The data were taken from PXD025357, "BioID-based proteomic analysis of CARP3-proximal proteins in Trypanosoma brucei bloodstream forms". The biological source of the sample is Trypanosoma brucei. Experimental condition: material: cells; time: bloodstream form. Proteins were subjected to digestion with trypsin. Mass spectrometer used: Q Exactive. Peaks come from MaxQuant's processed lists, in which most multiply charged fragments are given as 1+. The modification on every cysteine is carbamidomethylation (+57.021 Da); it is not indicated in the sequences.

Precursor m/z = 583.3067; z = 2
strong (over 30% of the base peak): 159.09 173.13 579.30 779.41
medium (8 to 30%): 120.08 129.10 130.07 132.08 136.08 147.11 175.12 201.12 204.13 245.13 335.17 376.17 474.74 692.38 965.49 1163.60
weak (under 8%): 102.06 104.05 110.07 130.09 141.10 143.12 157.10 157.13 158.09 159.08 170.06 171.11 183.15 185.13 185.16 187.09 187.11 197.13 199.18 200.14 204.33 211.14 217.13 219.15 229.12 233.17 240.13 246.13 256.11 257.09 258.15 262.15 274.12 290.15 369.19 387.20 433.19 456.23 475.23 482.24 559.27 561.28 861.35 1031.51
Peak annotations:
147.11,y1 +K
204.13,y2 +G
335.17,y3 +M
482.24,y4 +F
579.30,y5 +P
290.15,y5(2+)
692.38,y6 +L
779.41,y7 +S
965.49,y8 +W
201.12,b2 +SL
387.20,b3 +W
129.10,y1-H2O
130.09,y1-NH3
187.11,y2-NH3
474.74,y8-NH3(2+)
369.19,b3-H2O
173.13,a2
183.15,internal LP-CO
211.14,internal LP
217.13,internal PF-CO
245.13,internal PF
256.11,internal WS-H2O
274.12,internal WS
376.17,internal PFM
104.05,immonium M
120.08,immonium F
159.09,immonium W
Best candidate: SLWSLPFMGK
Reliability: almost certain, 99%
Formula: C56H84N12O13S
Intensity explained: 79%
Bonds covered: 8 of 9
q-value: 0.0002
Source protein: Acyltransferase, putative (Tb03.48K5.450, Q582Q3)
Location: 145-154
Measured neutral mass: 1164.599 Da